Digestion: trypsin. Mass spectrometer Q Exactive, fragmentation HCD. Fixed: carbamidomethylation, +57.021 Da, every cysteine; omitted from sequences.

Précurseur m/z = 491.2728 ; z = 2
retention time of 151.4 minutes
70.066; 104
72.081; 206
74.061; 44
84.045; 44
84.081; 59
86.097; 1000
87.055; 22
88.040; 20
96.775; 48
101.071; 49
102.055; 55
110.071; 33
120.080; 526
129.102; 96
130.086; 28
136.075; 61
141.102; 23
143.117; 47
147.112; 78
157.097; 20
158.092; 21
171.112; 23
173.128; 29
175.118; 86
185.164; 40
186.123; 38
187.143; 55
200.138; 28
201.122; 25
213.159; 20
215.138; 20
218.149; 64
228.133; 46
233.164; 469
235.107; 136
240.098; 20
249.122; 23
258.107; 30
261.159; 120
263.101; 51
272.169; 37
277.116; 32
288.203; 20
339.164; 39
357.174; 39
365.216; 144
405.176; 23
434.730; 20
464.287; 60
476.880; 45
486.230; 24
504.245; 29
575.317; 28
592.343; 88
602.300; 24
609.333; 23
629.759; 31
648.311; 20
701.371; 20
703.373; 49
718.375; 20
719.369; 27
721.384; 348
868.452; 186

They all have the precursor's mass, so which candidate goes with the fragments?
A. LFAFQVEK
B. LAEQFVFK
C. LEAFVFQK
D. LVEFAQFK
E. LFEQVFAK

E. For the b and y ions, the match counts are 5 for A, 3 for B, 4 for C, 4 for D and 9 for E.

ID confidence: 0.99
Peak assignments: 72.08 [Imm-V], 84.05 [Imm-E-H2O], 84.08 [Imm-K-NH3], 86.10 [Imm-L/I], 101.07 [Imm-Q], 102.06 [Imm-E], 120.08 [Imm-F], 129.10 [y1-H2O], 130.09 [y1-NH3], 147.11 [y1], 200.14 [y2-H2O], 201.12 [y2-NH3], 218.15 [y2], 228.13 [internal QV], 233.16 [a2], 240.10 [internal EQ-H2O], 249.12 [internal FE-CO], 258.11 [internal EQ], 261.16 [b2], 277.12 [internal FE], 339.16 [internal EQV-H2O], 357.17 [internal EQV], 365.22 [y3], 405.18 [internal FEQ], 434.73 [y7^2], 464.29 [y4], 504.25 [internal FEQV], 575.32 [y5-NH3], 592.34 [y5], 703.37 [y6-H2O], 721.38 [y6], 868.45 [y7]